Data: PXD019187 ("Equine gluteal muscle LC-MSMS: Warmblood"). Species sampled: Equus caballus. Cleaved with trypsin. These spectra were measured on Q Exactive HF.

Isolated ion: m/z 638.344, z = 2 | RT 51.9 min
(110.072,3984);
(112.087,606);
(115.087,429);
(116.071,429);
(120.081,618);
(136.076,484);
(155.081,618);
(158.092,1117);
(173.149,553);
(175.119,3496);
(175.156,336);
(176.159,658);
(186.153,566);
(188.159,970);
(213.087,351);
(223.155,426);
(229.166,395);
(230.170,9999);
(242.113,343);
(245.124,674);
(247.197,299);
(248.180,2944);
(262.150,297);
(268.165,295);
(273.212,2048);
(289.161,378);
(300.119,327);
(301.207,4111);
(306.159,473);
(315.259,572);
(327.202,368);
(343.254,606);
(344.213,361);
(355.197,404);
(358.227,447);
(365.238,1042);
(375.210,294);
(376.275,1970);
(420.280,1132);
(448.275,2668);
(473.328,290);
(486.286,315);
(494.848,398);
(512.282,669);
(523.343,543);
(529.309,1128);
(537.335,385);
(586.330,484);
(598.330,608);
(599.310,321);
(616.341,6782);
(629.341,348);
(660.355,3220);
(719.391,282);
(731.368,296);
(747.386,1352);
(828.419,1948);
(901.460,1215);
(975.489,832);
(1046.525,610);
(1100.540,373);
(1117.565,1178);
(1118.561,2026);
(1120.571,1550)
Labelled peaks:
| m/z | ion |
|---|---|
| 112.087 | Imm-R-NH3 |
| 120.081 | Imm-F |
| 155.081 | int PG |
| 158.092 | y1-NH3 |
| 175.119 | y1 |
| 213.087 | int PD |
| 230.170 | whole tag |
| 242.113 | int SPG |
| 245.124 | y2-NH3 |
| 262.150 | y2 |
| 268.165 | int PGL |
| 273.212 | a1 |
| 300.119 | int PDS |
| 301.207 | b1 |
| 355.197 | int SPGL |
| 420.280 | a2 |
| 448.275 | b2 |
| 512.282 | y5-NH3 |
| 529.309 | y5 |
| 598.330 | y6-H2O |
| 599.310 | y6-NH3 |
| 616.341 | y6 |
| 629.341 | p-H2O^2 |
| 660.355 | b4 |
| 719.391 | a5 |
| 731.368 | y7 |
| 747.386 | b5 |
| 828.419 | y8 |
| 901.460 | b7 |
| 975.489 | y9 |
Proposed peptide: (+229.16)-AFPDSPGLSR
Estimated probability: 0.99
Competing matches: -
Molecular formula: C54[13C]4H91N14[15N]O17
Backbone bonds with an ion: 8 of 9
Organism: Equus caballus
Order taken from the database: P6-G7